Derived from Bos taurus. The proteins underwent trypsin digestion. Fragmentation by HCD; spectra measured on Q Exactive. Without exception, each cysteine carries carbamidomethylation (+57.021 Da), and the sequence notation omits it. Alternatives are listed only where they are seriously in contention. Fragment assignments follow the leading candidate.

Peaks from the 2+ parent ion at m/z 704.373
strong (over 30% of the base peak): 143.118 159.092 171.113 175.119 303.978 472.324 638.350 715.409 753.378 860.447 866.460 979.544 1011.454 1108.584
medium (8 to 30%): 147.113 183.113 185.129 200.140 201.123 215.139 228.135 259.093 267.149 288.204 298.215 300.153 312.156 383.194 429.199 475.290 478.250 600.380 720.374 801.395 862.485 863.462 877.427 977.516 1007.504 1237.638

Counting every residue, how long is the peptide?
A total of 13 residues.

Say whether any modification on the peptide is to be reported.
The answer is no.

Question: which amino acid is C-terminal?
Lysine [K].

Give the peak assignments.
147.113 → y_1+
475.290 → y_5+
638.350 → y_6+
753.378 → y_7+
866.460 → y_8+
979.544 → y_9+
1108.584 → y_10+
1237.638 → y_11+
171.113 → b_2+
300.153 → b_3+
429.199 → b_4+
143.118 → a_2+
228.135 → int. GGL
259.093 → int. EE

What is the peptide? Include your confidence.
GLEELIDYTGGLK
Estimated probability: 99%
Close rivals: none found

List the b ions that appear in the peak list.
b2, b3 and b4.

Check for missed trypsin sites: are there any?
No, none.

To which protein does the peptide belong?
Required for meiotic nuclear division 5 homolog A (RMND5A, E1BHI2), residues 28 to 40.

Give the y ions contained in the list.
y1, y5, y6, y7, y8, y9, y10 and y11.